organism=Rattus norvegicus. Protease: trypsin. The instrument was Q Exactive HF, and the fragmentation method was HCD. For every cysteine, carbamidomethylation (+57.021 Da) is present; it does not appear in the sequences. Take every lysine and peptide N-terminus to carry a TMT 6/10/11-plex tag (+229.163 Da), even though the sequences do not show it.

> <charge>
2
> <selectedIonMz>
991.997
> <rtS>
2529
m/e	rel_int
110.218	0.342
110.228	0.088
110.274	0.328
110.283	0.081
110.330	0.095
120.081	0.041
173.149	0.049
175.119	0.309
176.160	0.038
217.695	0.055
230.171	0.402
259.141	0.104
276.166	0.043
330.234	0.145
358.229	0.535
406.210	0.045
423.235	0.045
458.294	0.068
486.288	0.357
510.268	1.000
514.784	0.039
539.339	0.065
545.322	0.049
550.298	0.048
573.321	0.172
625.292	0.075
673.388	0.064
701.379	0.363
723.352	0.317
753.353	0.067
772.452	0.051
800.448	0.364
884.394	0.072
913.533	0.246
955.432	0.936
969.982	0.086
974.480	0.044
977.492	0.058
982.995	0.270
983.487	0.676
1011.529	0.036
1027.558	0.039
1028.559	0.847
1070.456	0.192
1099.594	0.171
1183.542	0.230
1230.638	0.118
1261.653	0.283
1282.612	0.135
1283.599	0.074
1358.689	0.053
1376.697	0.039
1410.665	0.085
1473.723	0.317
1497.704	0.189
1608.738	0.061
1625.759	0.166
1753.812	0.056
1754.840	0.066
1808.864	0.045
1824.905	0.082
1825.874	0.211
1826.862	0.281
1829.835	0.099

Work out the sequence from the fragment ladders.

Precursor m/z = 991.997, charge = 2+, neutral mass = 1981.979 Da.

y ladder, read from the C-terminal end, beginning with water plus a proton (19.018):
y1 175.119: +156.101 = R
y2 276.166: +101.047 = T
y3 423.235: +147.069 = F
y4 510.268: +87.033 = S
y5 625.292: +115.024 = D
y6 753.353: +128.061 = Q
y7 884.394: +131.041 = M
y8 955.432: +71.038 = A
y9 1070.456: +115.024 = D
y10 1183.542: +113.086 = L/I
y11 1282.612: +99.070 = V
y12 1410.665: +128.053 = Q
y13 1497.704: +87.039 = S
y14 1625.759: +128.055 = Q
How far from the last y ion to MH+? 357.23 = Q with the terminal +229.16

b ladder, starting at 1.007 for a proton, read from the N-terminus:
b1 358.229: +357.222 = Q with the terminal +229.16
b2 486.288: +128.059 = Q
b3 573.321: +87.033 = S
b4 701.379: +128.058 = Q
b5 800.448: +99.069 = V
b6 913.533: +113.085 = L/I
b7 1028.559: +115.026 = D
b8 1099.594: +71.035 = A
b9 1230.638: +131.044 = M
b10 1358.689: +128.051 = Q
b11 1473.723: +115.034 = D
b ion 1808.864: +335.141 = a gap that this step does not resolve
Difference between MH+ less water and the last b ion: 156.11 = R

QQSQVLDAMQDSFTR, calculated mass 1981.973 Da, is the peptide that was matched. The mass differences alone cannot distinguish L from I.

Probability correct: 0.99
Peak annotations: [(120.081, "imm. F"), (175.119, "y1"), (230.171, "cleaved tag"), (259.141, "y2-17"), (276.166, "y2"), (330.234, "a1"), (358.229, "b1"), (406.210, "y3-17"), (423.235, "y3"), (458.294, "a2"), (486.288, "b2"), (510.268, "y4"), (545.322, "a3"), (573.321, "b3"), (625.292, "y5"), (673.388, "a4"), (701.379, "b4"), (753.353, "y6"), (772.452, "a5"), (800.448, "b5"), (884.394, "y7"), (913.533, "b6"), (955.432, "y8"), (982.995, "parent-18^2+"), (983.487, "parent-17^2+"), (1011.529, "b7-17"), (1028.559, "b7"), (1070.456, "y9"), (1099.594, "b8"), (1183.542, "y10"), (1230.638, "b9"), (1282.612, "y11"), (1358.689, "b10"), (1410.665, "y12"), (1473.723, "b11"), (1497.704, "y13"), (1608.738, "y14-17"), (1625.759, "y14"), (1808.864, "b14")]